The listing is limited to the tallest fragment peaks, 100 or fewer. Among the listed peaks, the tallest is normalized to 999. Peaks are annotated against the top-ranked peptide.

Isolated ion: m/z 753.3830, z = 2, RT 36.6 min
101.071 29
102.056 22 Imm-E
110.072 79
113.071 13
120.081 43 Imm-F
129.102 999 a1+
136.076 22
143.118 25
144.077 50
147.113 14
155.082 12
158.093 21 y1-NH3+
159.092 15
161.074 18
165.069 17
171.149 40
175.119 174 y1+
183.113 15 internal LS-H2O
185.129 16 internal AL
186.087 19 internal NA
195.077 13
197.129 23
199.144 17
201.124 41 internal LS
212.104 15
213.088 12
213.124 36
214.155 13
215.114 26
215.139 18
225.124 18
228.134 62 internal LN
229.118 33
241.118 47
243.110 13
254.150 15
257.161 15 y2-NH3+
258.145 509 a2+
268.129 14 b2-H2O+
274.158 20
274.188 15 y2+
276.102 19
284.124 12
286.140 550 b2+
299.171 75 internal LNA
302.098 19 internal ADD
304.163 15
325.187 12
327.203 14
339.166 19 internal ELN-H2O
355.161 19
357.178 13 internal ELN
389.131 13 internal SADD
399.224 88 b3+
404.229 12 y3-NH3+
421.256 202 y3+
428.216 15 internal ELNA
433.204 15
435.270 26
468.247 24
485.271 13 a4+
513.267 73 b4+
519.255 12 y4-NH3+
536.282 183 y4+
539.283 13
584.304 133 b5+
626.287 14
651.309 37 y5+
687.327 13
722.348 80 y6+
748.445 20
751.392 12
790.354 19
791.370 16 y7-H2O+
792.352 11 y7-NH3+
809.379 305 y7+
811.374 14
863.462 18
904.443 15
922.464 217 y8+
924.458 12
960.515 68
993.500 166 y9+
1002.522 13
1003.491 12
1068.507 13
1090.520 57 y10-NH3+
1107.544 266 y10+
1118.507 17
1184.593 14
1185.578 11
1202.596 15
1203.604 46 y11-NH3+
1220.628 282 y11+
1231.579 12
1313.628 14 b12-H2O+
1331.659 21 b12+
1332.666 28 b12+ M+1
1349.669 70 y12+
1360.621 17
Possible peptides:
1) (+57.02)-VELNALSADDFVR, highly likely
Formula: C65H104N18O23; Error: -0.5 ppm; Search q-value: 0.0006

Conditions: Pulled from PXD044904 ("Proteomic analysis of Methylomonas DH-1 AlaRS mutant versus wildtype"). Species: Methylomonas sp. The study asks why a single-point mutation (L219M) in alanyl-tRNA synthetase raises lactate tolerance in the methanotroph Methylomonas sp. DH-1. Whole-cell proteomes of strains carrying wild-type AlaRS or AlaRS L219M were compared under normal growth and lactate stress. Conditions of this sample: strain: DH-1; material: cells; medium: nitrate mineral salts medium with 20% methane. Digested with trypsin. MS/MS on Q Exactive Plus, fragmentation by HCD.